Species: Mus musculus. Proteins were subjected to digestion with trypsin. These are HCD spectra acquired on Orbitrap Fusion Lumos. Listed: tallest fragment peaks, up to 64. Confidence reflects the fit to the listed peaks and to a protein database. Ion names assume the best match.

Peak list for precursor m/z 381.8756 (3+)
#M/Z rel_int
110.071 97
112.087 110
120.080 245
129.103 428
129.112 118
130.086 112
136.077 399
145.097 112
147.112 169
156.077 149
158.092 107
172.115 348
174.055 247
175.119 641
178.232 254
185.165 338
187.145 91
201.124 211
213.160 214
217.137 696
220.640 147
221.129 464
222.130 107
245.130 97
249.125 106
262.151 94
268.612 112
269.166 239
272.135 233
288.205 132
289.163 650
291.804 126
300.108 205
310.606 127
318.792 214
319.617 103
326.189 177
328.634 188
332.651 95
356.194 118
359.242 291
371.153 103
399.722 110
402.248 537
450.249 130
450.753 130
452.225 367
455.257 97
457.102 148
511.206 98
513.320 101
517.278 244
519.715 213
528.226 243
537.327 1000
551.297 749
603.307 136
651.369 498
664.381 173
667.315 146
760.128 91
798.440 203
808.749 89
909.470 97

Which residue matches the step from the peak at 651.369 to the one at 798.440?
The difference is 147.071, which corresponds to phenylalanine (F), residue mass 147.068.

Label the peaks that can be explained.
{"y1 +R": 175.12, "y3 2+ +HK": 220.64, "y4 +P": 537.33, "y4 2+": 269.17, "y5 +N": 651.37, "y5 2+": 326.19, "y6 +F": 798.44, "y6 2+": 399.72, "y7 2+ +T": 450.25, "b2 +ML": 245.13, "y1-NH3": 158.09, "a2": 217.14, "H immonium": 110.07, "R-NH3 immonium": 112.09, "F immonium": 120.08, "y7 2+ iso1": 450.75}

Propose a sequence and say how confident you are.
#1 MLTFNPHKR (99%)

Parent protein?
Cyclin-dependent kinase 4 (Cdk4, P30285), residues 275 to 283; the same sequence is also encoded elsewhere (other genes: 1).

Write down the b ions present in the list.
b2.

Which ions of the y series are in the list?
y1, y3, y4, y5, y6 and y7.

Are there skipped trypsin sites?
The number of missed sites is 1: after K8.